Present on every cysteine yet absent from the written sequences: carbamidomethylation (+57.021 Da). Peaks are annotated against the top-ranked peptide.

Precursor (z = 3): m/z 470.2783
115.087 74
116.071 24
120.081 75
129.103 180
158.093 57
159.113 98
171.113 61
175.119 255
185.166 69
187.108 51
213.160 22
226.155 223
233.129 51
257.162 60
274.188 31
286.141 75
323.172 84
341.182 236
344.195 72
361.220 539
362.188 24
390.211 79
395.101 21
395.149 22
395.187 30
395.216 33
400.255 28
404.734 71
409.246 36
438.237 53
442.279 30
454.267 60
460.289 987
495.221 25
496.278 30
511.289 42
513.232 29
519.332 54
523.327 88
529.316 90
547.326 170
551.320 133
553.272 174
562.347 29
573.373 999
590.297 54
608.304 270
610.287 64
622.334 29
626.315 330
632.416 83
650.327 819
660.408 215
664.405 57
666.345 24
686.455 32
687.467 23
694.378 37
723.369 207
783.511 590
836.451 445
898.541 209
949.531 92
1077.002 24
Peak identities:
mz,ion
158.093,y1-17
159.113,int. VS-28
171.113,b2
175.119,y1
185.166,int. LV-28
187.108,int. VS
213.160,int. LV
226.155,int. PK
257.162,y2-17
274.188,y2
286.141,b3
341.182,int. DPK
344.195,y3-17
361.220,y3
362.188,b7(2+)
438.237,int. PKDP
442.279,y4-18
454.267,int. KDPL
460.289,y4
511.289,b5
551.320,int. PKDPL
562.347,y10(2+)
573.373,y5
608.304,b6-18
626.315,b6
664.405,int. PKDPLL
686.455,y6
723.369,b7
783.511,y7
836.451,b8
898.541,y8
949.531,b9
Match: LGDPKDPLLVSVR
How sure: 0.99
Chemical formula: C63H109N17O19 | Mass error: +3.2 ppm | Explained intensity: 69% | Cleavages seen: 10 of 12 | From protein: Pyruvate, phosphate dikinase (ppdK, A0A0B7GVS2) | Residues whose order the peaks leave open: L1-G2, P4-K5

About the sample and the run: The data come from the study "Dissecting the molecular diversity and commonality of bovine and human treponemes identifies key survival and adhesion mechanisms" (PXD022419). Sample details: organism: Treponema phagedenis; material: cell pellet. The protein sample was treated with trypsin for digestion. The spectra were recorded on Q Exactive.